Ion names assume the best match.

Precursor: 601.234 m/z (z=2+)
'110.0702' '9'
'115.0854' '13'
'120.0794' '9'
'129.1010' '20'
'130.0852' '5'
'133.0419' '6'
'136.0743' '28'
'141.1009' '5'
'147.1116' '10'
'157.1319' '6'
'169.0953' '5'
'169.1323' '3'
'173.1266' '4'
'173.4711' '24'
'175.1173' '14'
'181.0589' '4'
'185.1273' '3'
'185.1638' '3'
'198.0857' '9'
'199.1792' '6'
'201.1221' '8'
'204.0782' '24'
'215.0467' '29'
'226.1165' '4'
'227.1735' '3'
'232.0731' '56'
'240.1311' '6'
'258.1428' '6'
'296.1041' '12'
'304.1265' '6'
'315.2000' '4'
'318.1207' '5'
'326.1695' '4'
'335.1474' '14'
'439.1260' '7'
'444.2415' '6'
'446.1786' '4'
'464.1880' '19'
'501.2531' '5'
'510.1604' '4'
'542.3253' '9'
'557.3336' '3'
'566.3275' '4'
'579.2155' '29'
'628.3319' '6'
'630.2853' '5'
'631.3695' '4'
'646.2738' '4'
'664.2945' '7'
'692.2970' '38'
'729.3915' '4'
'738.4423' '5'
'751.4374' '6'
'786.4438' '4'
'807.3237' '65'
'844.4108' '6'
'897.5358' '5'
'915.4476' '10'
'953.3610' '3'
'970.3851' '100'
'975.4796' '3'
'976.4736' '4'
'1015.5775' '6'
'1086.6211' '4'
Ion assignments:
y1+	175.1173
y2+	335.1474
y3+	464.1880
y4+	579.2155
y5+	692.2970
y6+	807.3237
y7+	970.3851
b2+	232.0731
b4+	510.1604
y2-NH3+	318.1207
y3-H2O+	446.1786
y7-NH3+	953.3610
a2+	204.0782
C[Carbamidomethyl]YD internal	439.1260
imm. C(cam)	133.0419
imm. Y	136.0743
Sequence: AC[Carbamidomethyl]YDIDEC[Carbamidomethyl]R
ID confidence: 0.99
Lower-ranked matches: none close
Modified residues: carbamidomethylation on C2 and carbamidomethylation on C8 | Molecular formula: C47H72N14O19S2 | Measured neutral mass: 1200.453 Da

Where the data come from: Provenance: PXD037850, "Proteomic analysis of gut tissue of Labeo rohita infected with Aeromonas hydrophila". Sample origin: Labeo rohita. Sample details: material: intestine tissue; treatment: vehicle (PBS injection); time: 48 hours post infection. The proteins had been digested by trypsin. Spectra from Orbitrap Fusion, fragmentation method HCD.